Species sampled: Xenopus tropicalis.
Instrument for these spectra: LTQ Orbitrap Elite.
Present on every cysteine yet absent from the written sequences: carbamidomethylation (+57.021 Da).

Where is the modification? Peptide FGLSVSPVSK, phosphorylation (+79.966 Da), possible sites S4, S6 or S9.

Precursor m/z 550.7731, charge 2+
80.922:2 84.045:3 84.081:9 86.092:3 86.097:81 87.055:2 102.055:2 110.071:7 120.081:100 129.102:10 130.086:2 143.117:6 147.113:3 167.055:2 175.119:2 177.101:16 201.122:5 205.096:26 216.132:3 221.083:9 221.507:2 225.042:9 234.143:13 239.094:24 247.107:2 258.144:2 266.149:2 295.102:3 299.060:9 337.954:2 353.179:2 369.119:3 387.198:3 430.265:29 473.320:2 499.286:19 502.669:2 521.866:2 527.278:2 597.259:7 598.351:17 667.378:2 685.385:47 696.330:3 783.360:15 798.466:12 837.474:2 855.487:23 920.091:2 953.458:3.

y5 at 597.259 and y6 at 696.330: consistent with S6, not with S4. S6 accounts for y2 at 234.143 and y4 at 430.265, which S9 cannot do. The modification is located at S6, i.e. FGLSVS[+79.9663]PVSK.

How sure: near certain
Matched peaks:
120.08,immonium F
86.10,immonium L/I
685.39,y7-H3PO4
430.27,y4
205.10,b2
855.49,y9-H3PO4
499.29,y5-H3PO4
598.35,y6-H3PO4
177.10,a2
783.36,y7
234.14,y2
798.47,y8-H3PO4
129.10,y1-H2O
84.08,immonium K-NH3
597.26,y5
201.12,LS internal
216.13,y2-H2O
147.11,y1
953.46,y9
387.20,b4-H2O
696.33,y6
258.14,GLS internal
130.09,y1-NH3